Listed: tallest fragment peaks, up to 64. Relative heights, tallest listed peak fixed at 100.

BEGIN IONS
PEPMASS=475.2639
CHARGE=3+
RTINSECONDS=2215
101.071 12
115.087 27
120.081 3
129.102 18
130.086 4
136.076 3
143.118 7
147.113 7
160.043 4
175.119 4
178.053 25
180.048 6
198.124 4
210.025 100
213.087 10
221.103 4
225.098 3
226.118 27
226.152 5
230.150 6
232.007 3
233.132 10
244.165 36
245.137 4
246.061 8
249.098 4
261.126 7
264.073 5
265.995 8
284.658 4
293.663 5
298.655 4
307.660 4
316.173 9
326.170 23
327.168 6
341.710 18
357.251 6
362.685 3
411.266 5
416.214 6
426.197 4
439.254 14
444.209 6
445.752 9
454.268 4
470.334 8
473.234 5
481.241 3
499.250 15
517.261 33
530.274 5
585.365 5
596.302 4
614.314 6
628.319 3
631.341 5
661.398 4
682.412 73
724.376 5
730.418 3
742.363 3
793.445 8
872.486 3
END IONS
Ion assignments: 147.113 is y1 | 244.165 is y2 | 357.251 is y3 | 470.334 is y4 | 585.365 is y5 | 682.412 is y6 | 341.710 is y6++ | 454.268 is y8++ | 230.150 is b2 | 416.214 is b4 | 517.261 is b5 | 614.314 is b6 | 307.660 is b6++ | 129.102 is y1-H2O | 130.086 is y1-NH3 | 793.445 is y7-NH3 | 445.752 is y8-NH3++ | 327.168 is b3-H2O | 499.250 is b5-H2O | 596.302 is b6-H2O | 298.655 is b6-H2O++ | 362.685 is b7-H2O++ | 326.170 is internal-PDI | 439.254 is internal-PDIL | 101.071 is Q immonium
Sequence: TKDATPQPDILPK (prob. 0.99)
Modified residues: none
Molecular formula: C63H106N16O21
Theoretical neutral mass: 1422.7718 Da
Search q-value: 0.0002
Order not shown by the fragments: T1-K2, D3-A4

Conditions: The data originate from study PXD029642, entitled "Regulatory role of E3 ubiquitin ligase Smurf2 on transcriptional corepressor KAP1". The sample comes from Homo sapiens. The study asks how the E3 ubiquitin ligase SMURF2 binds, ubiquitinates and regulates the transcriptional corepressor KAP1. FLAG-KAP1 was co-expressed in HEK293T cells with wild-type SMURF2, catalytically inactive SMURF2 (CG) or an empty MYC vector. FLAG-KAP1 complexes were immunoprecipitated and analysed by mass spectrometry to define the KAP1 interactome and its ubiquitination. Conditions of this sample: strain: HEK293T; material: cells; genotype: FLAG-KAP1 overexpression. Protein digestion was performed with trypsin. Instrument: Q Exactive, HCD.